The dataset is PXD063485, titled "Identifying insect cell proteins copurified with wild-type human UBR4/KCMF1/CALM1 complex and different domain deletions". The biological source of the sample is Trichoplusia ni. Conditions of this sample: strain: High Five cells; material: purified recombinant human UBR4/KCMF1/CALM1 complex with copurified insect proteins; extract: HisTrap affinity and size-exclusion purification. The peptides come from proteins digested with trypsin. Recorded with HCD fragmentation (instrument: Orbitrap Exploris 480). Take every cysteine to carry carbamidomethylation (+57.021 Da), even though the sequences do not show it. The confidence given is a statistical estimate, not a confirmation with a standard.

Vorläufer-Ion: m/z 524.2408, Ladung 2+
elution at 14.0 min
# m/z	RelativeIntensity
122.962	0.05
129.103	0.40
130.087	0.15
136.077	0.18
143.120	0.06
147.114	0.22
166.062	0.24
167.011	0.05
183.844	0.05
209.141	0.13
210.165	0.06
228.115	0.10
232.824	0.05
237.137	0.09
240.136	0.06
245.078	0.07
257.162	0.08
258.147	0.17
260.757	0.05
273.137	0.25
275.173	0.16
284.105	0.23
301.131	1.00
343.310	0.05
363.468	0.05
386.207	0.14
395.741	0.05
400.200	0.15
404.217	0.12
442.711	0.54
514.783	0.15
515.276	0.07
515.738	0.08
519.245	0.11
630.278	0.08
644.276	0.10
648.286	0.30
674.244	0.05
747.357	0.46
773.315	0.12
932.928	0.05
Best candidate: YHVEDEQK (confidence 0.99)
Theoretical neutral mass: 1046.4669 Da
Error: +0.2 ppm
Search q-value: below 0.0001
Protein match: Zinc finger CCHC domain-containing protein 8 homolog (LOC113491755, A0A7E5V8V2)
Neutral mass: 1046.467 Da
Order not fixed by the main ion series: none
Peaks accounted for:
- 129.103: y1-H2O+
- 130.087: y1-NH3+
- 136.077: immonium Y
- 147.114: y1+
- 209.141: int HV-CO
- 237.137: int HV
- 245.078: int ED
- 257.162: y2-H2O+
- 258.147: y2-NH3+
- 273.137: a2+
- 275.173: y2+
- 301.131: b2+
- 386.207: y3-H2O+
- 400.200: b3+
- 404.217: y3+
- 442.711: y7++
- 519.245: y4+
- 630.278: y5-H2O+
- 644.276: b5+
- 648.286: y5+
- 747.357: y6+
- 773.315: b6+